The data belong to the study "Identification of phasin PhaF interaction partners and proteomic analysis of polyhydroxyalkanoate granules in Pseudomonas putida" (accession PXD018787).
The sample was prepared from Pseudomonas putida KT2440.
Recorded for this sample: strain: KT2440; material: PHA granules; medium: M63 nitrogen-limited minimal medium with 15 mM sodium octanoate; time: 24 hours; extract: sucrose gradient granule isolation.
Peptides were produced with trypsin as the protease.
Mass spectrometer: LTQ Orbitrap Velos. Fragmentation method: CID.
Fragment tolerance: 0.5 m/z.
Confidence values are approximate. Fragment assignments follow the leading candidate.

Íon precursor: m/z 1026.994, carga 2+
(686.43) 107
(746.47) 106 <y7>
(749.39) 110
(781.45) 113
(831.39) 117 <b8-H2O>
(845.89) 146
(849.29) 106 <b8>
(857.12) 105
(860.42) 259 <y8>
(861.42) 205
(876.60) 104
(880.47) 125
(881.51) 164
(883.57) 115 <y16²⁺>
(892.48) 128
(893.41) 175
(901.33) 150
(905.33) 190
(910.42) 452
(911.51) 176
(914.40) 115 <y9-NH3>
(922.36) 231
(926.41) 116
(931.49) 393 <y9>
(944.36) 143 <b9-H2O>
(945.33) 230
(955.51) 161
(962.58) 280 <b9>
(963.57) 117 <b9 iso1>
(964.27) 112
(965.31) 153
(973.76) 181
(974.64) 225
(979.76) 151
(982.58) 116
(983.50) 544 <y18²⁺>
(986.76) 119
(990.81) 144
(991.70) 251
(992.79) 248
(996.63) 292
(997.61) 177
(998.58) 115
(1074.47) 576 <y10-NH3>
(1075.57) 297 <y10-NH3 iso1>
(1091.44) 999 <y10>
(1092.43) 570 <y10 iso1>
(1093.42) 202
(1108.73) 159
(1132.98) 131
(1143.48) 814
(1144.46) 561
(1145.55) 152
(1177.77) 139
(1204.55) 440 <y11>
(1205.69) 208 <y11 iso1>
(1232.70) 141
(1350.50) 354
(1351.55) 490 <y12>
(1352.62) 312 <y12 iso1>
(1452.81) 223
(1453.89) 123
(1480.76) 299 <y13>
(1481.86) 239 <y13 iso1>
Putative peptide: SSIEGVEFIC[+57.0215]ANTDAQALK, 0.99
PTMs: carbamidomethylation on C10
Elemental formula: C87H141N23O32S
Calculated monoisotopic mass: 2051.9834 Da
Share of listed intensity explained: 44%
Backbone bonds with an ion: 9 of 18
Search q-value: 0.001